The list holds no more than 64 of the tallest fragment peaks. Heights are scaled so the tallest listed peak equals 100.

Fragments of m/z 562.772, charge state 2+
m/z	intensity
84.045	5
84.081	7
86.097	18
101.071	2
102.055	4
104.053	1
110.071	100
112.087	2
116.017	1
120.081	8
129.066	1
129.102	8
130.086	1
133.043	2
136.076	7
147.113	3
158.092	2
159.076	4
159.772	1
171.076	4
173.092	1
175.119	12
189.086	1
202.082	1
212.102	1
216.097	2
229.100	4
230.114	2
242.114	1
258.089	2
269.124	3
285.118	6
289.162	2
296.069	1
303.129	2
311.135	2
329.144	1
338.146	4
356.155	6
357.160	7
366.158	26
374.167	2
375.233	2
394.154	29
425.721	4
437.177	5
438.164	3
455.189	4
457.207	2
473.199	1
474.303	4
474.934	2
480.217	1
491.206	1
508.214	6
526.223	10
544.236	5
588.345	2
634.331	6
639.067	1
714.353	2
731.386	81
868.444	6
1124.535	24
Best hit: C[+39.9949]LHPC[+57.0215]VISR
How sure: 75%
Lower-ranked matches: another sequence or form 25%
Measured neutral mass: 1123.529 Da
Matched peaks:
84.045	5	none
84.081	7	none
86.097	18	Imm-L/I
101.071	2	none
102.055	4	none
104.053	1	none
110.071	100	Imm-H
112.087	2	Imm-R-NH3
116.017	1	a1
120.081	8	none
129.066	1	none
129.102	8	none
130.086	1	none
133.043	2	Imm-C(cam)
136.076	7	none
147.113	3	none
158.092	2	y1-NH3
159.076	4	none
159.772	1	none
171.076	4	none
173.092	1	none
175.119	12	y1
189.086	1	none
202.082	1	none
212.102	1	none
216.097	2	none
229.100	4	a2
230.114	2	none
242.114	1	none
258.089	2	internal PC[+57.0215]
269.124	3	none
285.118	6	none
289.162	2	none
296.069	1	none
303.129	2	none
311.135	2	none
329.144	1	none
338.146	4	none
356.155	6	none
357.160	7	internal PC[+57.0215]V
366.158	26	a3
374.167	2	none
375.233	2	y3
394.154	29	b3
425.721	4	y7-H2O(2+)
437.177	5	none
438.164	3	none
455.189	4	none
457.207	2	none
473.199	1	b4-H2O
474.303	4	y4
474.934	2	none
480.217	1	none
491.206	1	b4
508.214	6	none
526.223	10	none
544.236	5	none
588.345	2	none
634.331	6	y5
639.067	1	none
714.353	2	y6-NH3
731.386	81	y6
868.444	6	y7
1124.535	24	precursor

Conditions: The sample under study is from Homo sapiens. Sample details: material: cerebrospinal fluid. Proteins were subjected to digestion with trypsin. The instrument in this experiment was Q Exactive. Charge deconvolution was applied to those fragments whose charge was readable.